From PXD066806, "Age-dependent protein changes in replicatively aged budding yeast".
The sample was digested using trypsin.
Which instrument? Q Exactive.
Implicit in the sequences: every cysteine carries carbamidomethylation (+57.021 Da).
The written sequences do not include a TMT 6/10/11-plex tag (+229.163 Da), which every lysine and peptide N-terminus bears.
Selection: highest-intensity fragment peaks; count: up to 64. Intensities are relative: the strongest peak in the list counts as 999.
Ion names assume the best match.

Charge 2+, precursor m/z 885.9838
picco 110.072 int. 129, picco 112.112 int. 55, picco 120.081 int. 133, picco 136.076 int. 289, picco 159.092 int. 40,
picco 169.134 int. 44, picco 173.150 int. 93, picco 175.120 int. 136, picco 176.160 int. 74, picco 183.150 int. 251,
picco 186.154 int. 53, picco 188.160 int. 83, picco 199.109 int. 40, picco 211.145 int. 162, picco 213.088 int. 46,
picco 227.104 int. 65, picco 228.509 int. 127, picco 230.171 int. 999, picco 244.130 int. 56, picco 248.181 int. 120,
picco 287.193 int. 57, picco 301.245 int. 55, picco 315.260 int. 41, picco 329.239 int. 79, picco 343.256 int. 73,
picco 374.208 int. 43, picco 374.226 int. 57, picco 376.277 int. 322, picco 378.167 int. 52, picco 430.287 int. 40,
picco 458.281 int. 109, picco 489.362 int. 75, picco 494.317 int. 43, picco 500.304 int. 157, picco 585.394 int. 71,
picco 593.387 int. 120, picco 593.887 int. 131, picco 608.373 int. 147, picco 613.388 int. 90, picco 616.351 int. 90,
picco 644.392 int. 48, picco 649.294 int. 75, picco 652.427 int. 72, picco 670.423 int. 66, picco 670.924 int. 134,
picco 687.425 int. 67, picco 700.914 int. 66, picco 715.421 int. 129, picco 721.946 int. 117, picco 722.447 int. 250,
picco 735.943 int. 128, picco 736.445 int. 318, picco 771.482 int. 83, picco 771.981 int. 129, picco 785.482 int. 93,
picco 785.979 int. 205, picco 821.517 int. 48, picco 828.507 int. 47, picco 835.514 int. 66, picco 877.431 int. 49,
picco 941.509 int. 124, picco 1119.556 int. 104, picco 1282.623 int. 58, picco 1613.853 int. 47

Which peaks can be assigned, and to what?
imm Y (136.076), cleaved tag (230.171), b1 (287.193), b2 (374.226), y1 (376.277), y2 (489.362), b4 (616.351), y3 (652.427), b6 (877.431), b8 (1119.556), b9 (1282.623)

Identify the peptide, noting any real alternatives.
GSIECTIEYLK
Est. probability: 99%

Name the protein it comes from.
D-2-hydroxyglutarate--pyruvate transhydrogenase DLD3 (DLD3, P39976), residues 284 to 294.